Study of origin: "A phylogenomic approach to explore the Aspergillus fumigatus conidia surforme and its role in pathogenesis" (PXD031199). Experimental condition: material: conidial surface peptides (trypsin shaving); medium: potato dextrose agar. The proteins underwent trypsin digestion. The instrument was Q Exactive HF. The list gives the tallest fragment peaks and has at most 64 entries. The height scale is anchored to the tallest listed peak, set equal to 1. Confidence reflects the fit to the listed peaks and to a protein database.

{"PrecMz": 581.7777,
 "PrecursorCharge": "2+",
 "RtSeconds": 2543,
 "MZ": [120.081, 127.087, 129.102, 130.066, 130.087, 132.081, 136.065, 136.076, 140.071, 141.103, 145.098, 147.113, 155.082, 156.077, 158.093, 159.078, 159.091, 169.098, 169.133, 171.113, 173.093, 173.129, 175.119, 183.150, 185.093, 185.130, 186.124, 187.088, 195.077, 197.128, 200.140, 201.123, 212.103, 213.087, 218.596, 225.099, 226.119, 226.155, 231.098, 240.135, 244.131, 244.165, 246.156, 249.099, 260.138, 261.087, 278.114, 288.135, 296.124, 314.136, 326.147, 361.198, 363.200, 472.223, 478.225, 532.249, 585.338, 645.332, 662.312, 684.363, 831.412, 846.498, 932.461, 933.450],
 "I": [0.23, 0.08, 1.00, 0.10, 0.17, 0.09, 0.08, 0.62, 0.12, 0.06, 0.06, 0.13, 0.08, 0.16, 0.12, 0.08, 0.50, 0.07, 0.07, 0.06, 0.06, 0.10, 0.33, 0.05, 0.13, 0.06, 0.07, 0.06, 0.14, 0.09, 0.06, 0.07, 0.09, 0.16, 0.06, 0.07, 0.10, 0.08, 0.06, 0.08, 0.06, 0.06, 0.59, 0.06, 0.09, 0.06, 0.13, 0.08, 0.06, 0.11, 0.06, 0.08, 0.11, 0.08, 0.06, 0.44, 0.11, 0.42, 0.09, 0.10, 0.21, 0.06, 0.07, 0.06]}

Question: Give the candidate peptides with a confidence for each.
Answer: ETTWLGNDAR
Probability correct: 99%

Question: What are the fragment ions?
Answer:
y2	246.156
imm. W	159.091
y5	532.249
y6	645.332
y1	175.119
y7	831.412
b2-H2O	213.087
y1-NH3	158.093
b3-H2O	314.136
y8	932.461
b2	231.098

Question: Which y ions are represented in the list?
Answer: y1, y2, y5, y6, y7 and y8.

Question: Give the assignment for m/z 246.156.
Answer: The signal at m/z 246.156 corresponds to y2, namely the last 2 residues (AR), charge 1+.